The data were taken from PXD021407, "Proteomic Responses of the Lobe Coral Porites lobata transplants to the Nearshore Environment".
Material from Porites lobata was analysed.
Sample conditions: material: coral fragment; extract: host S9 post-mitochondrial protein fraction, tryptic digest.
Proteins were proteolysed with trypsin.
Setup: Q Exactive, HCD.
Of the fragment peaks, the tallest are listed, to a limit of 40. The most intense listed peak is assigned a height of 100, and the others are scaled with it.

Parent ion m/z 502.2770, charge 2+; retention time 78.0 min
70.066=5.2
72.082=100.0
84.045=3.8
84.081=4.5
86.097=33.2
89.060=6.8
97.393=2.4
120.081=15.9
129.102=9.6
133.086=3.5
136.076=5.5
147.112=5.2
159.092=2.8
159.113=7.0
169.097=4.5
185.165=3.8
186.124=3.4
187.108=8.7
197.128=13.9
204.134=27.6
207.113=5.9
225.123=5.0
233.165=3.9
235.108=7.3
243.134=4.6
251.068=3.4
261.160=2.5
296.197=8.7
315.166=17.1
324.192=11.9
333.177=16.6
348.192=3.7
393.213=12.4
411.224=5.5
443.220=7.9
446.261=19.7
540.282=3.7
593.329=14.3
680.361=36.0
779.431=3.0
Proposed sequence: [-17.0265]-QLVSFIEGK [99%]
Elemental formula: C47H74N10O14
Monoisotopic mass: 1002.5386 Da
Backbone bonds with an ion: 7 of 8
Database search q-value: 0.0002
Taxon: Porites lobata
Precursor neutral mass: 1002.539 Da
Ion assignments:
72.082: Imm-V
84.045: a(1)
84.081: Imm-K-NH3
86.097: Imm-L/I
120.081: Imm-F
129.102: y(1)-H2O
147.112: y(1)
186.124: y(2)-H2O
187.108: y(2)-NH3
197.128: a(2)
204.134: y(2)
207.113: b(2)-H2O
225.123: b(2)
233.165: FI-CO internal
235.108: SF internal
243.134: IE internal
261.160: FI internal
296.197: a(3)
315.166: y(3)-H2O
324.192: b(3)
333.177: y(3)
348.192: SFI internal
393.213: b(4)-H2O
411.224: b(4)
446.261: y(4)
540.282: b(5)-H2O
593.329: y(5)
680.361: y(6)
779.431: y(7)